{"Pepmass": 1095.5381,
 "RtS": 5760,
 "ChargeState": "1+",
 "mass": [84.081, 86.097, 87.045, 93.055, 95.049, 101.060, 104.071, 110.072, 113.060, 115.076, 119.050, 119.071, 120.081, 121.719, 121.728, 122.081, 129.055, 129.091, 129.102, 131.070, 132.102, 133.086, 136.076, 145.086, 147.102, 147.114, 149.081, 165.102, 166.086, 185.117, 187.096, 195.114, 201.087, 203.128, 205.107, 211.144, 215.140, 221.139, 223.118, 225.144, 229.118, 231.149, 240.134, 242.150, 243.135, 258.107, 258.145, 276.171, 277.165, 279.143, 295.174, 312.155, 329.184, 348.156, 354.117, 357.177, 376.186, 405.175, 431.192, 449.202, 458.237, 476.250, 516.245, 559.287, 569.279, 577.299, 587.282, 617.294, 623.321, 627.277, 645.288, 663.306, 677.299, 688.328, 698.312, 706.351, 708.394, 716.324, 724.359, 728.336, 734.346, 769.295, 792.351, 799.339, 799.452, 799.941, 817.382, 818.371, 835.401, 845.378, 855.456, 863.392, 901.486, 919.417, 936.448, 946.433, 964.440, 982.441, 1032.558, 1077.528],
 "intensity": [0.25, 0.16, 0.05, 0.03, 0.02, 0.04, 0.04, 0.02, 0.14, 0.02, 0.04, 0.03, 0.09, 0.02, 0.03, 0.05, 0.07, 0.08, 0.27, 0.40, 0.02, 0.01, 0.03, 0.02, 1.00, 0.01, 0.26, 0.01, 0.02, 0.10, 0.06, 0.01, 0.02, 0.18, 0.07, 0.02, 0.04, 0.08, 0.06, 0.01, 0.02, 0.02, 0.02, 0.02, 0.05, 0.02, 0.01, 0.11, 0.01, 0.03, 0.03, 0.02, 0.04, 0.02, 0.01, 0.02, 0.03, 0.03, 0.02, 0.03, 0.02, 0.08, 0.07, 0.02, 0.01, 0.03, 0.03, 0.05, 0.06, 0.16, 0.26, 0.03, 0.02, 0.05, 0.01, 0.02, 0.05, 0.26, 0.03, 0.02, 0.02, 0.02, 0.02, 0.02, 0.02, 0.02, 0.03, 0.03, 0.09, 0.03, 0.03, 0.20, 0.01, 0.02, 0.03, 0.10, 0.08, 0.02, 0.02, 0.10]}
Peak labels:
| m/z | ion |
|---|---|
| 716.32 | b6+ |
| 645.29 | b5+ |
| 84.08 | immonium K-NH3 |
| 863.39 | b7+ |
| 86.10 | immonium L/I |
| 627.28 | b5-H2O+ |
| 1077.53 | prec-H2O+ |
| 946.43 | b8-H2O+ |
| 120.08 | immonium F |
| 835.40 | a7+ |
| 476.25 | internal FKEA |
| 964.44 | b8+ |
| 516.25 | b4+ |
| 617.29 | a5+ |
| 708.39 | y6+ |
| 688.33 | a6+ |
| 215.14 | y2-H2O+ |
| 329.18 | internal KEA |
| 855.46 | y7+ |
| 936.45 | a8+ |
| 845.38 | b7-H2O+ |
| 449.20 | internal EAFT |
| 348.16 | internal EAF |
| 132.10 | y1+ |
| 698.31 | b6-H2O+ |
Top hit: [Gln->pyro-Glu]-QEFKEAFTL, 0.50 or [Gln->pyro-Glu]-QEFKEAFTI, 0.50
The sequence fits with Ile and with Leu.
Measured neutral mass: 1094.531 Da

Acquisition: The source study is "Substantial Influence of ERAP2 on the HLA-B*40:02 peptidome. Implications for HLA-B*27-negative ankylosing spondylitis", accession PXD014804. The sample derives from Homo sapiens. Sample conditions: strain: HMy2.C1R transfected with HLA-B*40:02; material: B lymphoblastoid cells; extract: HLA class I-bound peptides (W6/32 immunoaffinity, acid elution). The peptides under study were measured in the absence of a protease digestion step. Instrument: Q Exactive (fragmentation by HCD).